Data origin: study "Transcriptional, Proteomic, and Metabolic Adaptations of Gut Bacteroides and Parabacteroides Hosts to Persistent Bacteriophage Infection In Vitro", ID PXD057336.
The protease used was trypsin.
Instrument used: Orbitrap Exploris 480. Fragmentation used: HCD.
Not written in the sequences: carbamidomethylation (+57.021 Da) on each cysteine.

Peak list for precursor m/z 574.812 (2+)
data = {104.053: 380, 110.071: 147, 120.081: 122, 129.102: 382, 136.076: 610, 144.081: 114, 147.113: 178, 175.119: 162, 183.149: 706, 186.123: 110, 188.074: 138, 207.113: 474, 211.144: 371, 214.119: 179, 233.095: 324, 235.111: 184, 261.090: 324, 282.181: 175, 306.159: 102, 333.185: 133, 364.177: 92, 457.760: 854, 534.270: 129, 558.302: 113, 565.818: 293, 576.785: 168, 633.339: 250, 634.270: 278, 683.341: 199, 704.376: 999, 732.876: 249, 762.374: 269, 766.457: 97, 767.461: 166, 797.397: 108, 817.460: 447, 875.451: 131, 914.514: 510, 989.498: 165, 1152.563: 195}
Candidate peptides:
- YAPLAVQQMK: 0.99
Modified residues: none
Monoisotopic mass: 1147.6060 Da
Explained intensity: 60%
Bond coverage: 6 of 9
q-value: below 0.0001
Precursor neutral mass: 1147.609 Da
What each peak is: 104.053 -> Imm-M | 129.102 -> y1-H2O | 136.076 -> Imm-Y | 147.113 -> y1 | 183.149 -> int(PL-CO) | 207.113 -> a2 | 211.144 -> int(PL) | 235.111 -> b2 | 282.181 -> int(APL) | 457.760 -> y8++ | 534.270 -> y4 | 633.339 -> y5 | 704.376 -> y6 | 817.460 -> y7 | 914.514 -> y8